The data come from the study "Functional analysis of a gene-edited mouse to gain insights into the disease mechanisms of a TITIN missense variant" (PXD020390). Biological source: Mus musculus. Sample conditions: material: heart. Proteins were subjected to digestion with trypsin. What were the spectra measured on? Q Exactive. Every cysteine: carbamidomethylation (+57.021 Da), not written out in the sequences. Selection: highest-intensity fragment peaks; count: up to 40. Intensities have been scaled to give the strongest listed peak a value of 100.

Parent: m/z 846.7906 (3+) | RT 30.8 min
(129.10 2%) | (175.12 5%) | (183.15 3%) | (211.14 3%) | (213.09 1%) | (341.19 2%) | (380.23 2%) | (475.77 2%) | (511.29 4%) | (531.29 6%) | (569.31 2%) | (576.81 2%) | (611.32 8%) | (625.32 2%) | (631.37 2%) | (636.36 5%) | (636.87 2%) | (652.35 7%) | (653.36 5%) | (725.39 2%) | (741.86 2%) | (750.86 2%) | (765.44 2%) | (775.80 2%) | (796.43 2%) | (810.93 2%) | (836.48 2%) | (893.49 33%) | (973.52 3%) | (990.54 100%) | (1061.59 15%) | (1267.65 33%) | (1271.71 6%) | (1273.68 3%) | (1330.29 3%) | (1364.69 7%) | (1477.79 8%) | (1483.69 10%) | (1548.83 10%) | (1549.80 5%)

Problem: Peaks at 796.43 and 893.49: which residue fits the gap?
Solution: Observed difference: 97.06. Matching residue: proline (P). Residue mass: 97.05.

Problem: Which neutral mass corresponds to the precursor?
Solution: (m/z − 1.00728) × 3 = 2537.350 Da.

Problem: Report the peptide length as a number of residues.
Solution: A total of 24 residues.

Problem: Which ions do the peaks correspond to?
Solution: y1 175.12, PI-CO internal 183.15, PI internal 211.14, DP internal 213.09, b3 341.19, PPGK internal 380.23, b9++ 475.77, b10++ 511.29, y10++ 531.29, b11++ 576.81, y5 611.32, b12-H2O++ 625.32, y12++ 636.36, b6 653.36, y7 796.43, y8 893.49, y9-NH3 973.52, y9 990.54, y10 1061.59, b12 1267.65, y12 1271.71, b13 1364.69, b14 1477.79, b15 1548.83

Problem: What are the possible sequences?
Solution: PSRPSKPTVAMDPIAPPGKPQNPR - near certain

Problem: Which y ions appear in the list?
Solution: y1, y5, y7, y8, y9, y10 and y12.

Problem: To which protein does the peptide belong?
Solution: Titin (Ttn, A2ASS6), residues 31806 to 31829.

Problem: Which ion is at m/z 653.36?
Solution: The identity of the m/z 653.36 peak is b6: the first 6 residues (PSRPSK), charge 1+.